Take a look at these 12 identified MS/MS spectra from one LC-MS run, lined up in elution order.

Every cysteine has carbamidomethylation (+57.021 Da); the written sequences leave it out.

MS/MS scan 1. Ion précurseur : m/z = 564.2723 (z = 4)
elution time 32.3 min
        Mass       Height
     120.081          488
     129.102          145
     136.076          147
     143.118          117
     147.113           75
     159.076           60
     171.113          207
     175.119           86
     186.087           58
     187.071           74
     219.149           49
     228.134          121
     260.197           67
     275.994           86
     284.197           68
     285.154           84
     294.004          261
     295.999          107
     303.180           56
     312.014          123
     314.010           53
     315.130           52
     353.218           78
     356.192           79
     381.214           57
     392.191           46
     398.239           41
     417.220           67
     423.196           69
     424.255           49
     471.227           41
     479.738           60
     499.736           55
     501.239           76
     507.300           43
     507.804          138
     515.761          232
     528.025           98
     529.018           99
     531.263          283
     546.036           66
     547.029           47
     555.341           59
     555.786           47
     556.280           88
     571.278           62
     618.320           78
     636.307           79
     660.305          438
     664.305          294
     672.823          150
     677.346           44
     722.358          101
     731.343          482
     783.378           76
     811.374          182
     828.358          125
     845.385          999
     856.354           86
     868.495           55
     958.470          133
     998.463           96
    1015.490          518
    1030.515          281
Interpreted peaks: 147.113 = y1, 677.346 = y6, 1030.515 = y9, 515.761 = y9²⁺, 672.823 = y12²⁺, 722.358 = y13²⁺, 501.239 = b4, 664.305 = b5, 811.374 = b6, 129.102 = y1-H2O, 571.278 = y10-NH3²⁺, 636.307 = a5, 783.378 = a6, 315.130 = int. DAQ, 120.081 = immonium F, 136.076 = immonium Y
Best candidate: QRESYFVDAQPQQKEEGSK
P(correct): 90%
Order taken from the database: Q1-S4, D8-Q10, P11-Q13, K14-S18

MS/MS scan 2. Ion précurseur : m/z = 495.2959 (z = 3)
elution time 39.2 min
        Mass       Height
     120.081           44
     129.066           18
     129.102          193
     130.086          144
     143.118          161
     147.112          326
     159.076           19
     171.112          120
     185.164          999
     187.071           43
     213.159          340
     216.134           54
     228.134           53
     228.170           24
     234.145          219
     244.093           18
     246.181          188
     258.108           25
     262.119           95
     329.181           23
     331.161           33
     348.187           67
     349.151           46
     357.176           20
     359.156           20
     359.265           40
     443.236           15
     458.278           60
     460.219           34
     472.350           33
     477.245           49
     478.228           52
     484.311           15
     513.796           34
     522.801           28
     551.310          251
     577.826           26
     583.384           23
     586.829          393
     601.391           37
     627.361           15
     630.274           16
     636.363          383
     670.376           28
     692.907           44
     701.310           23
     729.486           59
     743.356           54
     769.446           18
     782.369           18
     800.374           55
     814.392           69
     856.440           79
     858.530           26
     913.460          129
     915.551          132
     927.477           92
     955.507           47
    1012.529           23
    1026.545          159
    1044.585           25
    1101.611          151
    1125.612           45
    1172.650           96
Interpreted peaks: 147.112 = y1, 246.181 = y2, 359.265 = y3, 472.350 = y4, 601.391 = y5, 729.486 = y6, 858.530 = y7, 915.551 = y8, 458.278 = y8²⁺, 1044.585 = y9, 522.801 = y9²⁺, 1101.611 = y10, 551.310 = y10²⁺, 1172.650 = y11, 586.829 = y11²⁺, 636.363 = y12²⁺, 692.907 = y13²⁺, 213.159 = b2, 1012.529 = b10, 1125.612 = b11, 129.102 = y1-H2O, 130.086 = y1-NH3, 228.170 = y2-H2O, 583.384 = y5-H2O, 513.796 = y9-H2O²⁺, 577.826 = y11-H2O²⁺, 627.361 = y12-H2O²⁺, 185.164 = a2, 129.066 = int. AG, 143.118 = int. VA-CO, 159.076 = int. GE-CO, 171.112 = int. VA, 187.071 = int. GE, 228.134 = int. VAG, 244.093 = int. GEG, 258.108 = int. AGE, 357.176 = int. VAGE, 484.311 = int. KEII
Best candidate: VIVAGEGEKEIIVK
P(correct): 99%
Protein: Seed biotin-containing protein SBP65 (GLYMA_06G283900, A0A0R0JWF4); Order taken from the database: none

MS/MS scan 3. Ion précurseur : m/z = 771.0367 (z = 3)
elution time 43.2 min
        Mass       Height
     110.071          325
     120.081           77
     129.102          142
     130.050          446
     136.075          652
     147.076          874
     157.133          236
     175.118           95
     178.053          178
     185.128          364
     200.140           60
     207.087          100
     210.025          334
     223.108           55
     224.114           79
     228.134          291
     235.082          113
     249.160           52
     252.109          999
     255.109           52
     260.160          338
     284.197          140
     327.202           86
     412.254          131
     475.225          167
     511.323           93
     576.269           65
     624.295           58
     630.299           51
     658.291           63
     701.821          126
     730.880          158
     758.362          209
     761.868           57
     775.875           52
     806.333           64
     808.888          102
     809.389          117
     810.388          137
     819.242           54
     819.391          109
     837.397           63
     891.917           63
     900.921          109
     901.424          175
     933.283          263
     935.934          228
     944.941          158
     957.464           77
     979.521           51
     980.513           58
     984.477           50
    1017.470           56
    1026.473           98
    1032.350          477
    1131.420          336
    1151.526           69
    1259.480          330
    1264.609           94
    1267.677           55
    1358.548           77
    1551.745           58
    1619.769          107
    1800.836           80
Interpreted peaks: 147.076 = y1, 260.160 = y2, 252.109 = b2, 630.299 = b6, 701.821 = b13²⁺, 758.362 = b14²⁺, 808.888 = b15²⁺, 837.397 = b16²⁺, 901.424 = b17²⁺, 944.941 = b18²⁺, 1026.473 = b19²⁺, 130.050 = y1-NH3, 235.082 = b2-NH3, 935.934 = b18-H2O²⁺, 1017.470 = b19-H2O²⁺, 224.114 = a2, 110.071 = immonium H, 136.075 = immonium Y, 809.389 = b15²⁺ iso1
Best candidate: HNPPPSTGDRDLDITGQSYIQ
P(correct): 99%
Order taken from the database: H1-N2, P3-S6, T7-D13

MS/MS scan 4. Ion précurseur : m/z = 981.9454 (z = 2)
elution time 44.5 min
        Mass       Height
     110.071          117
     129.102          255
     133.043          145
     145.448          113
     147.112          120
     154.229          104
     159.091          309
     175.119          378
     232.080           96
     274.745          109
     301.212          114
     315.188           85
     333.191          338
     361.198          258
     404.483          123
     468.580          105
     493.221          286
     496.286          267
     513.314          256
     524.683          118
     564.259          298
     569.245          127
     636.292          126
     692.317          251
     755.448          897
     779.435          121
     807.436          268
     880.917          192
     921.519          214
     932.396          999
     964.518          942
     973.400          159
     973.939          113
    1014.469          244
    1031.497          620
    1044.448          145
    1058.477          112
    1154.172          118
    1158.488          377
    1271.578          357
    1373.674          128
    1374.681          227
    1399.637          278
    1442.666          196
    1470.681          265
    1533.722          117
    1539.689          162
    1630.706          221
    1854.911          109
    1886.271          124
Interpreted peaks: 147.112 = y1, 333.191 = y2, 493.221 = y3, 564.259 = y4, 692.317 = y5, 1031.497 = y8, 880.917 = y14²⁺, 932.396 = b8, 1158.488 = b10, 1271.578 = b11, 636.292 = b11²⁺, 1399.637 = b12, 1470.681 = b13, 1630.706 = b14, 129.102 = y1-H2O, 1014.469 = y8-NH3, 1442.666 = a13, 133.043 = immonium C(cam), 159.091 = immonium W
Best candidate: SDDTLREDPELQACWK
P(correct): 99%
Order taken from the database: S1-D2, D3-D8, P9-E10

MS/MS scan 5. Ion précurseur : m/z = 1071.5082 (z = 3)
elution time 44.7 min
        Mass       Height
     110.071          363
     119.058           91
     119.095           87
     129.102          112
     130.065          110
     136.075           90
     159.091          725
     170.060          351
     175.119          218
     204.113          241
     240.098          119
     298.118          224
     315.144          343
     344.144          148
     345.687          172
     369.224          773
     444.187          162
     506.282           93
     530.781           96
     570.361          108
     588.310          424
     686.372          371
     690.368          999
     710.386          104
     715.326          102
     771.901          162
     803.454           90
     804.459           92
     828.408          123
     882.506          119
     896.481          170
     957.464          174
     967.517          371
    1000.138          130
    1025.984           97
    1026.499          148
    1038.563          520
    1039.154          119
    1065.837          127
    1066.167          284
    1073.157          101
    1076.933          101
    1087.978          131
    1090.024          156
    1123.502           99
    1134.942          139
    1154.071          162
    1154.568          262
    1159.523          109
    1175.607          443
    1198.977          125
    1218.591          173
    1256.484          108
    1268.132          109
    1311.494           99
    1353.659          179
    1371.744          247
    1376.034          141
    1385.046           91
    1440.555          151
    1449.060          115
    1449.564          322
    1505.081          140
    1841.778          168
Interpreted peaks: 175.119 = y1, 710.386 = y6, 896.481 = y8, 967.517 = y9, 1038.563 = y10, 1175.607 = y11, 588.310 = y11²⁺, 1371.744 = y13, 686.372 = y13²⁺, 771.901 = y15²⁺, 1025.984 = y19²⁺, 1090.024 = y20²⁺, 1154.071 = y21²⁺, 1218.591 = y22²⁺, 1268.132 = y23²⁺, 1353.659 = y25²⁺, 1000.138 = y27³⁺, 344.144 = b3, 1841.778 = b16, 1087.978 = b19²⁺, 1123.502 = b20²⁺, 1065.837 = parent-NH3³⁺, 110.071 = immonium H, 136.075 = immonium Y, 1066.167 = parent-NH3³⁺ iso1, 1154.568 = y21²⁺ iso1
Best candidate: VDEYGNVEKQTDEYGNPVHAASVTYVATR
P(correct): 99%
Order taken from the database: V1-D2, G5-N6, T11-Y14, G15-N16, P17-V18, S22-V23, T24-T28
Probably co-isolated: WQEQQDEDEDEDEDDEDEQIPSHPPR (3+), giving 315.144 = b2, 369.224 = y3, 444.187 = b3, 506.282 = y4, 690.368 = y6, 803.454 = y7

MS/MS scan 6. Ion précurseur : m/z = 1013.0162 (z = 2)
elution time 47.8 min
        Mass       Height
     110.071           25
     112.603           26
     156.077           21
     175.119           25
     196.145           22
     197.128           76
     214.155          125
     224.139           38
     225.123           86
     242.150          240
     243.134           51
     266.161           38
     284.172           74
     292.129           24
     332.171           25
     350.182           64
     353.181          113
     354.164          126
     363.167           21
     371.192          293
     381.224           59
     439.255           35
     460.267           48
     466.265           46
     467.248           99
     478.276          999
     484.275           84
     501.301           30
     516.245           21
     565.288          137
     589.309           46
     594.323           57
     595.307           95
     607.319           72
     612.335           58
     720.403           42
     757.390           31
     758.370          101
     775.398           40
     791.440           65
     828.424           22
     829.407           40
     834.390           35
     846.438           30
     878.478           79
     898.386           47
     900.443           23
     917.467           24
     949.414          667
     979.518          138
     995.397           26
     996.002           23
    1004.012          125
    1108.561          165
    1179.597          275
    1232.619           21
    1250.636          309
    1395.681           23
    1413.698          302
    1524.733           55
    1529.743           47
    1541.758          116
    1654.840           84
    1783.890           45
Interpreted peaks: 284.172 = y2, 381.224 = y3, 478.276 = y4, 607.319 = y5, 720.403 = y6, 791.440 = y7, 878.478 = y8, 979.518 = y9, 1108.561 = y10, 1179.597 = y11, 1250.636 = y12, 1413.698 = y13, 1541.758 = y14, 1654.840 = y15, 1783.890 = y16, 242.150 = b2, 371.192 = b3, 484.275 = b4, 612.335 = b5, 775.398 = b6, 846.438 = b7, 917.467 = b8, 266.161 = y2-H2O, 460.267 = y4-H2O, 589.309 = y5-H2O, 1232.619 = y12-H2O, 1395.681 = y13-H2O, 1524.733 = y14-NH3, 224.139 = b2-H2O, 225.123 = b2-NH3, 353.181 = b3-H2O, 354.164 = b3-NH3, 466.265 = b4-H2O, 467.248 = b4-NH3, 594.323 = b5-H2O, 595.307 = b5-NH3, 757.390 = b6-H2O, 758.370 = b6-NH3, 828.424 = b7-H2O, 829.407 = b7-NH3, 900.443 = b8-NH3, 1529.743 = b14-H2O, 214.155 = a2, 1004.012 = parent-H2O²⁺, 243.134 = int. LE, 292.129 = int. QY, 332.171 = int. PPH, 363.167 = int. QYA, 110.071 = immonium H
Best candidate: QLELQYAAETSALEPPHK
P(correct): 99%
Order taken from the database: Q1-L2, H17-K18

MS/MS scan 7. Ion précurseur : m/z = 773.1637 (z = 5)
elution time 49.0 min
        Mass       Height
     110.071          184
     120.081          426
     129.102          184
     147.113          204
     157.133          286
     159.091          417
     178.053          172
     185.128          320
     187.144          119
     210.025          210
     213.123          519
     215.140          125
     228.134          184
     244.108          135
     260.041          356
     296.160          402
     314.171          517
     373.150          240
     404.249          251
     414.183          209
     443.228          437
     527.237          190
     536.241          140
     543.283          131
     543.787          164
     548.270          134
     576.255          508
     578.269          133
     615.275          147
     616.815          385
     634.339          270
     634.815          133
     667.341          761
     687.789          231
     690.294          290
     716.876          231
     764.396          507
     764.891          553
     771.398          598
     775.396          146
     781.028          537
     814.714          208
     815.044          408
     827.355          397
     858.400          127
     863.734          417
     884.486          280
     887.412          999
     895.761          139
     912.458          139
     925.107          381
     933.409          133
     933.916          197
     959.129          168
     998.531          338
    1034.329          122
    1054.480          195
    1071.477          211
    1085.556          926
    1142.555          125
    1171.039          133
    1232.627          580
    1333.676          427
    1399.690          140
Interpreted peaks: 576.255 = y5, 690.294 = y6, 827.355 = y7, 414.183 = y7²⁺, 1054.480 = y10, 578.269 = y11²⁺, 634.815 = y12²⁺, 933.409 = y17²⁺, 1171.039 = y21²⁺, 781.028 = y21³⁺, 814.714 = y22³⁺, 863.734 = y23³⁺, 887.412 = y24³⁺, 925.107 = y25³⁺, 244.108 = b2, 373.150 = b3, 615.275 = b5, 1071.477 = b10-H2O, 228.134 = int. GAV, 110.071 = immonium H, 120.081 = immonium F, 159.091 = immonium W, 815.044 = y22³⁺ iso1, 933.916 = y17²⁺ iso1
Best candidate: WGELETGNTTIAFTPIHQHETDDLTGAVHNPGSCR
P(correct): 90%
Protein: VOC domain-containing protein (LOC100527071, C6T374); Order taken from the database: W1-G2, L4-E5, T6-T10, P15-Q18, H19-D23, G26-V28, P31-R35

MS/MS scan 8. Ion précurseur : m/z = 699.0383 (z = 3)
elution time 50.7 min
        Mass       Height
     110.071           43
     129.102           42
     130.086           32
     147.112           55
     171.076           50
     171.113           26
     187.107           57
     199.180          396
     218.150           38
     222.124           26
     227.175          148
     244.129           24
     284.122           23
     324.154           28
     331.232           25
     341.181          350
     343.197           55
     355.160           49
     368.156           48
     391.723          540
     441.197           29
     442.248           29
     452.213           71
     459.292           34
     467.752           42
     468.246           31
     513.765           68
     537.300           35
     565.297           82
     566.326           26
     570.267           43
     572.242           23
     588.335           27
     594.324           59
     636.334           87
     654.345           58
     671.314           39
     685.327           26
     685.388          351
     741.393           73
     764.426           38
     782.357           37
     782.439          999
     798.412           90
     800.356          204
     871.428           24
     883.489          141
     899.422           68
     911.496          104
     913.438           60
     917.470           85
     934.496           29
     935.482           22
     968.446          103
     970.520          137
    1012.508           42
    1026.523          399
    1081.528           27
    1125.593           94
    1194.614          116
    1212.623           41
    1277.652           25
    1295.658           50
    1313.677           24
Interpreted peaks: 147.112 = y1, 218.150 = y2, 331.232 = y3, 459.292 = y4, 588.335 = y5, 685.388 = y6, 343.197 = y6²⁺, 782.439 = y7, 391.723 = y7²⁺, 883.489 = y8, 442.248 = y8²⁺, 970.520 = y9, 227.175 = b2, 594.324 = b5, 741.393 = b6, 798.412 = b7, 911.496 = b8, 1026.523 = b9, 513.765 = b9²⁺, 1125.593 = b10, 1212.623 = b11, 1313.677 = b12, 129.102 = y1-H2O, 130.086 = y1-NH3, 764.426 = y7-H2O, 1194.614 = b11-H2O, 1295.658 = b12-H2O, 199.180 = a2, 566.326 = a5, 171.113 = int. GI, 187.107 = int. VS, 324.154 = int. PPE, 355.160 = int. PEQ, 368.156 = int. ETH, 452.213 = int. PPEQ, 468.246 = int. PEQL, 565.297 = int. PPEQL, 636.334 = int. PPEQLA, 110.071 = immonium H
Best candidate: LIETHFGIDVSTPPEQLAK
P(correct): 99%
Protein: EF-hand domain-containing protein (LOC100792416, K7L8B5); Order taken from the database: E3-H5

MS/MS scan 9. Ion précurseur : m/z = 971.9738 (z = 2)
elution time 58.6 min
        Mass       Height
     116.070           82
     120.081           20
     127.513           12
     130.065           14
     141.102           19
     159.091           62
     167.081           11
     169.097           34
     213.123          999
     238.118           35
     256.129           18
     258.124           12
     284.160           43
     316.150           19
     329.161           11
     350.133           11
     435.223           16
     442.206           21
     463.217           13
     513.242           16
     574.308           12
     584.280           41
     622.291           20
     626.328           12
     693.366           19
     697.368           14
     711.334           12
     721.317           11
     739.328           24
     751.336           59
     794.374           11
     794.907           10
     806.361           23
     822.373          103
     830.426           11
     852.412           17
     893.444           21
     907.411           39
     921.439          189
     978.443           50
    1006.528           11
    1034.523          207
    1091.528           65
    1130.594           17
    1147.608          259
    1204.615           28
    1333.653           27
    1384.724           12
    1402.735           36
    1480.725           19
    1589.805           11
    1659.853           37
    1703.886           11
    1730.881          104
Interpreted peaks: 806.361 = y7, 907.411 = y8, 978.443 = y9, 1091.528 = y10, 1204.615 = y11, 1333.653 = y12, 1480.725 = y13, 316.150 = b3, 463.217 = b4, 739.328 = b6, 852.412 = b7, 721.317 = b6-H2O, 435.223 = a4, 711.334 = a6, 120.081 = immonium F
Best candidate: LSDFFEILATSEDRDGK
P(correct): 90%
Protein: Uncharacterized protein (GLYMA_13G267900, A0A0R0GUI6); Order taken from the database: L1-D3, S11-K17

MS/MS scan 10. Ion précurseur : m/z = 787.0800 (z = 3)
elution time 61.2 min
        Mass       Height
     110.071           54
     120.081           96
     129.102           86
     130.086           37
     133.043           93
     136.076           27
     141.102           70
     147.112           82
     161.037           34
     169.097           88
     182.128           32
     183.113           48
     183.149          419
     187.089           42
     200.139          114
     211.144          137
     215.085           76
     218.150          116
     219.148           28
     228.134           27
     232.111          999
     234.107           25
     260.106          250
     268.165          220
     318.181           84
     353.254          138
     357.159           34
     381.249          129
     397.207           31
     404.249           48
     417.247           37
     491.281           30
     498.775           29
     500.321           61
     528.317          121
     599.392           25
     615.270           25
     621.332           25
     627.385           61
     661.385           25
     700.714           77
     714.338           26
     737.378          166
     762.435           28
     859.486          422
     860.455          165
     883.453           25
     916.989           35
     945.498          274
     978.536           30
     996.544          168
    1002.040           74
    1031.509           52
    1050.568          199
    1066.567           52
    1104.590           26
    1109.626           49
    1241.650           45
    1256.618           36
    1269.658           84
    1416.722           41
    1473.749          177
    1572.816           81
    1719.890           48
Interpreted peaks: 147.112 = y1, 218.150 = y2, 404.249 = y4, 491.281 = y5, 661.385 = y7, 762.435 = y8, 859.486 = y9, 996.544 = y10, 498.775 = y10²⁺, 1109.626 = y11, 1269.658 = y12, 1416.722 = y13, 1473.749 = y14, 737.378 = y14²⁺, 1572.816 = y15, 1719.890 = y16, 916.989 = y17²⁺, 945.498 = y18²⁺, 1002.040 = y19²⁺, 1050.568 = y20²⁺, 700.714 = y20³⁺, 260.106 = b2, 357.159 = b3, 129.102 = y1-H2O, 130.086 = y1-NH3, 200.139 = y2-H2O, 978.536 = y10-H2O, 133.043 = a1, 232.111 = a2, 183.149 = int. PI-CO, 211.144 = int. PI, 268.165 = int. PIG, 318.181 = int. GLF, 381.249 = int. PIGL, 417.247 = int. GLFV, 528.317 = int. PIGLF, 627.385 = int. PIGLFV, 110.071 = immonium H, 120.081 = immonium F
Best candidate: CVPIGLFVGFCIHPTGLSSVAK
P(correct): 99%
Protein: Albumin-1 (Q39837); Order taken from the database: C1-V2, G16-L17, S19-V20

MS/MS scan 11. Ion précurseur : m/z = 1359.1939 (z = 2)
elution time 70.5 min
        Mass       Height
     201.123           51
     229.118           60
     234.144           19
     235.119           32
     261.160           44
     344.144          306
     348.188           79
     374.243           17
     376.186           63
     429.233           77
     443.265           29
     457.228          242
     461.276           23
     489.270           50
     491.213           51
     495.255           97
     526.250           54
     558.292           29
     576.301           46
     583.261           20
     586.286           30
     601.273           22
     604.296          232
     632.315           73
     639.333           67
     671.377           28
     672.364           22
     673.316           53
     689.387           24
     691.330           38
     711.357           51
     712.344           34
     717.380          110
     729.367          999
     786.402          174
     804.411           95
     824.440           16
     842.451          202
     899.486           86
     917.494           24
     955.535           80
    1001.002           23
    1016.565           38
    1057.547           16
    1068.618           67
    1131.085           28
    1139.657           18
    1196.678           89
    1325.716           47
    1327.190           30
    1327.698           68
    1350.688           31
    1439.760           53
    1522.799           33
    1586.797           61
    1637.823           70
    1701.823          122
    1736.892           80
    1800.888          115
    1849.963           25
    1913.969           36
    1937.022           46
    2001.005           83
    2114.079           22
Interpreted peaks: 234.144 = y2, 348.188 = y3, 495.255 = y4, 632.315 = y5, 729.367 = y6, 842.451 = y7, 955.535 = y8, 1068.618 = y9, 1139.657 = y10, 1196.678 = y11, 1325.716 = y12, 1439.760 = y13, 1586.797 = y14, 1701.823 = y15, 1800.888 = y16, 1913.969 = y17, 2001.005 = y18, 1001.002 = y18²⁺, 2114.079 = y19, 1057.547 = y19²⁺, 1131.085 = y20²⁺, 229.118 = b2, 344.144 = b3, 457.228 = b4, 604.296 = b5, 717.380 = b6, 804.411 = b7, 917.494 = b8, 1016.565 = b9, 711.357 = y6-H2O, 712.344 = y6-NH3, 824.440 = y7-H2O, 1522.799 = y14-CH4SO, 1637.823 = y15-CH4SO, 1736.892 = y16-CH4SO, 586.286 = b5-H2O, 786.402 = b7-H2O, 899.486 = b8-H2O, 201.123 = a2, 429.233 = a4, 576.301 = a5, 689.387 = a6, 1327.190 = parent-CH4SO²⁺, 1350.688 = parent-NH3²⁺, 235.119 = int. PH, 261.160 = int. IF, 374.243 = int. IFL, 376.186 = int. DIF, 461.276 = int. IFLS, 489.270 = int. LDIF, 583.261 = int. PHFNS, 1327.698 = parent-CH4SO²⁺ iso1
Best candidate: DLDIFLSIVDM[Oxidation]NEGALLLPHFNSK
P(correct): 99%
Order taken from the database: D1-L2, S23-K24

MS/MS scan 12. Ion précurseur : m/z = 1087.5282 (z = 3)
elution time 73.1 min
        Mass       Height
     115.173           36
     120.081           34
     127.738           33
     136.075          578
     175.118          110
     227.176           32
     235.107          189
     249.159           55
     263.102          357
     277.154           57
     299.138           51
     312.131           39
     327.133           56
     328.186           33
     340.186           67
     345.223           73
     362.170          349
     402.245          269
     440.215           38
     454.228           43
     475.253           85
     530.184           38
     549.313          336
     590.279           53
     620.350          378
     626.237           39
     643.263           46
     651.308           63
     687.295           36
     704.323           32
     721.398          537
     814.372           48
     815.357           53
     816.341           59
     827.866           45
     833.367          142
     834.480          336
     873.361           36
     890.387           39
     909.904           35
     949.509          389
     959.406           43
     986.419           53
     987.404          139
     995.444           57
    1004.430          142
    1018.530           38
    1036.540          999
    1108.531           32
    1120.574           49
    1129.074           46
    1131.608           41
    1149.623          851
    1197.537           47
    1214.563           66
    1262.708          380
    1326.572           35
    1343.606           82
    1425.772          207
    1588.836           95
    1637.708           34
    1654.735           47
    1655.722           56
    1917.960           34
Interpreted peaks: 175.118 = y1, 345.223 = y3, 402.245 = y4, 549.313 = y5, 620.350 = y6, 721.398 = y7, 834.480 = y8, 949.509 = y9, 475.253 = y9²⁺, 1036.540 = y10, 1149.623 = y11, 1262.708 = y12, 1425.772 = y13, 1588.836 = y14, 1917.960 = y18, 1343.606 = b12, 1018.530 = y10-H2O, 1131.608 = y11-H2O, 1326.572 = b12-NH3, 1654.735 = b16-H2O, 1655.722 = b16-NH3, 227.176 = int. IL, 249.159 = int. YI-CO, 277.154 = int. YI, 299.138 = int. YY-CO, 327.133 = int. YY, 328.186 = int. VLD, 440.215 = int. YYI, 120.081 = immonium F, 136.075 = immonium Y
Best candidate: [Acetyl]-DFVLDNEGNPLSNGGTYYILSDITAFGGIR
P(correct): 90%
Protein: Trypsin inhibitor B (P01071); Order taken from the database: D1-S12, N13-T16, G28-I29

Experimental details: Conditions of this sample: organism: Glycine max; material: soybean protein isolate; extract: alkaline extraction, acid precipitation, soluble at pH 7.2, ultrafiltration 3 kDa. Protease: trypsin. The fragmentation method was HCD, and the measurements were made on Orbitrap Exploris 480.